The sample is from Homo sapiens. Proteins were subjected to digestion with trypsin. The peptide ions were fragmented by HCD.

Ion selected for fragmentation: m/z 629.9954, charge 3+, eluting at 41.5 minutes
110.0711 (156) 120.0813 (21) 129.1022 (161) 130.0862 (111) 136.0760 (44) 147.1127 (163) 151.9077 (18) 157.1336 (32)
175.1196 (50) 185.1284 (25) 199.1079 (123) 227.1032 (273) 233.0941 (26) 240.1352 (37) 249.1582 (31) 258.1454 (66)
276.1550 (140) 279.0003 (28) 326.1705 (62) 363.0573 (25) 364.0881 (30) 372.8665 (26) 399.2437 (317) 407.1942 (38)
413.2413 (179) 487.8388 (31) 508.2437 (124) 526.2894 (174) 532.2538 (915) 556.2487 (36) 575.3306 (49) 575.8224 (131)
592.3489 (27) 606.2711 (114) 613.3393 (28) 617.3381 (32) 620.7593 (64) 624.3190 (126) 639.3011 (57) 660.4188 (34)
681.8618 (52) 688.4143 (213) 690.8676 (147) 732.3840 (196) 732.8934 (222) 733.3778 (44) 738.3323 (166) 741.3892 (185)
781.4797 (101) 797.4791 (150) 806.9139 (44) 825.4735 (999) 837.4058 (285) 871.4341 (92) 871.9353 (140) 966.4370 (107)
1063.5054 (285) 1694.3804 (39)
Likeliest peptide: LASRFLHPEVTETMEK
Est. probability: 0.99
Chemical formula: C83H134N22O26S
Calculated mass: 1886.9560 Da
Precursor mass error: +4.4 ppm
Matched intensity: 82%
Species: Homo sapiens
Precursor neutral mass: 1886.964 Da
Order not fixed by the main ion series: L1-A2, S3-F5, T11-E12
Fragment ions: 110.0711 [immonium H], 120.0813 [immonium F], 129.1022 [y(1)-H2O], 130.0862 [y(1)-NH3], 147.1127 [y(1)], 157.1336 [a(2)], 185.1284 [b(2)], 199.1079 [internal-PE-CO], 227.1032 [internal-PE], 233.0941 [internal-TM], 258.1454 [y(2)-H2O], 276.1550 [y(2)], 326.1705 [internal-PEV], 407.1942 [y(3)], 413.2413 [b(7)++], 508.2437 [y(4)], 526.2894 [b(9)++], 532.2538 [y(9)++], 575.3306 [b(5)], 575.8224 [b(10)++], 617.3381 [b(11)-H2O++], 624.3190 [precursor-NH3+++], 660.4188 [a(6)], 681.8618 [b(12)-H2O++], 688.4143 [b(6)], 690.8676 [b(12)++], 732.3840 [b(13)-H2O++], 738.3323 [y(6)], 741.3892 [b(13)++], 797.4791 [a(7)], 806.9139 [b(14)++], 825.4735 [b(7)], 837.4058 [y(7)], 871.4341 [b(15)++], 871.9353 [b(15)++ isotope], 966.4370 [y(8)], 1063.5054 [y(9)]